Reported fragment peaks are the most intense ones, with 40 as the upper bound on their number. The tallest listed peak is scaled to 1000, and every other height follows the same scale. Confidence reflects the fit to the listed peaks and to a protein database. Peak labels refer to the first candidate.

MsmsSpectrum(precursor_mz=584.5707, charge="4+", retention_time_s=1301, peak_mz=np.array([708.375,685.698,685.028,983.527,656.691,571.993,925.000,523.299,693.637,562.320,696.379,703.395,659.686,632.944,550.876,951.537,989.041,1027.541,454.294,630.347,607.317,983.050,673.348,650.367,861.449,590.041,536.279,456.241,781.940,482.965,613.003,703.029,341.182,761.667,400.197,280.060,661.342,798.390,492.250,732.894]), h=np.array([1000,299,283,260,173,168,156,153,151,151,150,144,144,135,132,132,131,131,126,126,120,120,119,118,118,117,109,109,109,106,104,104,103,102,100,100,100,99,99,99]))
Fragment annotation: 456.241 is y7^2+, 613.003 is y15^3+, 661.342 is y5, 708.375 is y19^3+, 798.390 is y6
Candidates: {"LVASGAVQLREDGKIHWAKEQ": 0.90}
Formula: C103H167N31O31
Mass error: +4.0 ppm
Explained intensity: 22%
Backbone bonds with an ion: 5 of 20
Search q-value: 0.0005
Source protein: Trifunctional purine biosynthetic protein adenosine-3 (Gart, Q64737)
Location: 990-1010
Species: Mus musculus
Order not fixed by the main ion series: L1-V2, A3-A6, V7-K14, W17-Q21

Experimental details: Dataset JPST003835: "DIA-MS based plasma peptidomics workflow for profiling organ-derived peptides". Derived from Mus musculus. Endogenous peptide extraction from mouse plasma (6 µL equivalent) and organs (400 µg equivalent); timsTOF HT LC-MS with DDA and DIA acquisition; some liver DDA runs compare precursor charge ranges 1-5 and 2-5. Sample details: material: liver; extract: endogenous peptide extract. Digestion enzyme: none used. Spectra were acquired on timsTOF HT.